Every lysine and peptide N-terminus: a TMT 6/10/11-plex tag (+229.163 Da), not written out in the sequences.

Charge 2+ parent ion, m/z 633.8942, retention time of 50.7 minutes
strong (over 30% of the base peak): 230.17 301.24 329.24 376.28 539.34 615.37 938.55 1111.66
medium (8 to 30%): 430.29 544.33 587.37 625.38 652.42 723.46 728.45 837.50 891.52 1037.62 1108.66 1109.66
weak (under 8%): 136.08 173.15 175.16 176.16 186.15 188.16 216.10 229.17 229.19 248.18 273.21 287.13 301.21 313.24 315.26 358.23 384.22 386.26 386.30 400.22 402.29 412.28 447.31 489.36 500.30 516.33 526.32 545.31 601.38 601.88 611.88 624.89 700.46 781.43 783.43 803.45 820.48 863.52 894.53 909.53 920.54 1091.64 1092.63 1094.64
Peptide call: VTNALYK
Probability: 99%
Calculated mass: 1265.7749 Da; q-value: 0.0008; Protein: Tyrosine--tRNA ligase, mitochondrial (TyrRS-m, Q9W107); Location: 358-364; Organism: Drosophila melanogaster; Stretches of unproven order: none
Explained peaks: y1 at 376.28, y2 at 539.34, y3 at 652.42, y4 at 723.46, y5 at 837.50, y6 at 938.55, b1 at 329.24, b2 at 430.29, b3 at 544.33, b4 at 615.37, b5 at 728.45, b6 at 891.52, y5-NH3 at 820.48, y6-H2O at 920.54, b2-H2O at 412.28, b3-H2O at 526.32, a1 at 301.24, a2 at 402.29, a3 at 516.33, a4 at 587.37, a5 at 700.46, a6 at 863.52, prec-H2O++ at 624.89, prec-NH3++ at 625.38, int TN at 216.10, int TNA at 287.13, int TNAL at 400.22, imm(Y) at 136.08, tag ion at 230.17

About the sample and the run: The sample was taken from Drosophila melanogaster. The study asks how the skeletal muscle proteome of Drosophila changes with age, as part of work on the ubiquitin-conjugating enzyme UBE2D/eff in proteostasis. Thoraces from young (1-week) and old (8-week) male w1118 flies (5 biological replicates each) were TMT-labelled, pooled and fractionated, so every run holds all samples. The peptides result from digestion with trypsin. Acquired on Orbitrap Fusion with HCD.